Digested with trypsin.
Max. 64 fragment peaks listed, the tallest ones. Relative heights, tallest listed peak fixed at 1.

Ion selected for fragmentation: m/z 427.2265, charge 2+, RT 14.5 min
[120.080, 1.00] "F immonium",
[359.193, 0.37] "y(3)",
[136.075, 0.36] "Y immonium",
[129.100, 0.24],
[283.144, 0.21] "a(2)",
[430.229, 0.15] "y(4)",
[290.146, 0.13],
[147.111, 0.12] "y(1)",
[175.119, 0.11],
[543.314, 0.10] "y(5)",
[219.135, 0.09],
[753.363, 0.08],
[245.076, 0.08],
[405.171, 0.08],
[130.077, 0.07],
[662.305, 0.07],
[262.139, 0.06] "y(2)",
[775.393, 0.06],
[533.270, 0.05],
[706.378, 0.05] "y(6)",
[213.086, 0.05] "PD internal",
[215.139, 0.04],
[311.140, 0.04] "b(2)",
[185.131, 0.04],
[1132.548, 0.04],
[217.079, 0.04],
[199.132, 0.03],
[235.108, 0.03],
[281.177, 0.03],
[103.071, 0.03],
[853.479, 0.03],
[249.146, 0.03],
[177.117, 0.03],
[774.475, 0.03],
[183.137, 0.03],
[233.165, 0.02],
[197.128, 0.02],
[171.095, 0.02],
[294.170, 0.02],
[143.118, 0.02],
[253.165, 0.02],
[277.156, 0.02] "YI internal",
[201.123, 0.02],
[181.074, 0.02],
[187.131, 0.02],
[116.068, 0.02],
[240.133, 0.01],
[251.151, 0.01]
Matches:
1) FYIAPDK, probability 99%
Chemical formula: C42H60N8O11
Theoretical neutral mass: 852.4382 Da
Measured neutral mass: 852.438 Da
Order not shown by the fragments: none